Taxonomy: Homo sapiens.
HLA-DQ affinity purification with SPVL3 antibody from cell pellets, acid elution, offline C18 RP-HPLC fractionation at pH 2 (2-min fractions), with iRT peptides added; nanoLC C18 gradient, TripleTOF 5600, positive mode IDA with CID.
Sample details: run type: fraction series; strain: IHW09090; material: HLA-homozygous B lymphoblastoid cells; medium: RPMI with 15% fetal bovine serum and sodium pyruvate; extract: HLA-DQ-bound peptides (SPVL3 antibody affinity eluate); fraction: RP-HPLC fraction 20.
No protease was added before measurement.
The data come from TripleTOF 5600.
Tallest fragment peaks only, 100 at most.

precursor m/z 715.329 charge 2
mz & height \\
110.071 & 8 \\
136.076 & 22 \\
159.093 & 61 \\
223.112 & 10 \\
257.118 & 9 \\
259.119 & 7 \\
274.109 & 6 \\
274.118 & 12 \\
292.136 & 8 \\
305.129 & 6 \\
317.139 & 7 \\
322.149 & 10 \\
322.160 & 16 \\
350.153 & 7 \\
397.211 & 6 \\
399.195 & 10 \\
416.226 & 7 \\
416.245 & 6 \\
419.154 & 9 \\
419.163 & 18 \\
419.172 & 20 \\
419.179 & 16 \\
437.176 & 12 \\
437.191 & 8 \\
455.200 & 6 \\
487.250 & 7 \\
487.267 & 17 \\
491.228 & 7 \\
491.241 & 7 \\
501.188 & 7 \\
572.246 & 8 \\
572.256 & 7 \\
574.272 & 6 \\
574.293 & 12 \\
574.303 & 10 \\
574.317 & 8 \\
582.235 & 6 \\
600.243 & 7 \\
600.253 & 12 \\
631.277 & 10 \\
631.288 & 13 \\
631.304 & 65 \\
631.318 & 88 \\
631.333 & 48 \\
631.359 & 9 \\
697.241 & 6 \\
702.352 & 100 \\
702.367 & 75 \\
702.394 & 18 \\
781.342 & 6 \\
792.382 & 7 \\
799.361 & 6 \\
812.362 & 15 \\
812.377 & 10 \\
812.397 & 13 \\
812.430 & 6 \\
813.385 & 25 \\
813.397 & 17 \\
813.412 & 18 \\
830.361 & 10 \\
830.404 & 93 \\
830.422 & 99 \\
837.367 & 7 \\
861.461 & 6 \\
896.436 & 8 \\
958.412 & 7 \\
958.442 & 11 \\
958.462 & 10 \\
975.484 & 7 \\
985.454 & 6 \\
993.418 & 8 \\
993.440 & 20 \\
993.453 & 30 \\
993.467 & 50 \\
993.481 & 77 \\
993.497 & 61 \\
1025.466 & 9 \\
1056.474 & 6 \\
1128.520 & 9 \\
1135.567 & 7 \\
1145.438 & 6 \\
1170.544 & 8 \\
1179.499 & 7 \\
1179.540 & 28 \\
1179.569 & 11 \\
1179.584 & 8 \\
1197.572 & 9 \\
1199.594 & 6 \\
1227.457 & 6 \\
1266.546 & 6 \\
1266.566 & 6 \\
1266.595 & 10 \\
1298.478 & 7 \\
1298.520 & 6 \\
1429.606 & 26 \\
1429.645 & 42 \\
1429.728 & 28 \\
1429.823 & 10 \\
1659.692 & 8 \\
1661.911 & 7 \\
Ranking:
  YSWYQAGSARSGP: 99%
Formula: C64H88N18O20
Share of listed intensity explained: 38%
Ion assignments: 136.076 immonium Y, 159.093 immonium W, 223.112 a(2), 399.195 y(4)-NH3, 416.226 y(4), 419.172 b(3)-H2O, 437.176 b(3), 487.267 y(5), 574.293 y(6), 582.235 b(4)-H2O, 600.243 b(4), 631.318 y(7), 702.352 y(8), 781.342 b(6)-H2O, 812.397 y(9)-H2O, 813.385 y(9)-NH3, 830.404 y(9), 993.481 y(10), 1170.544 b(10), 1179.540 y(11), 1266.595 y(12), 1429.645 p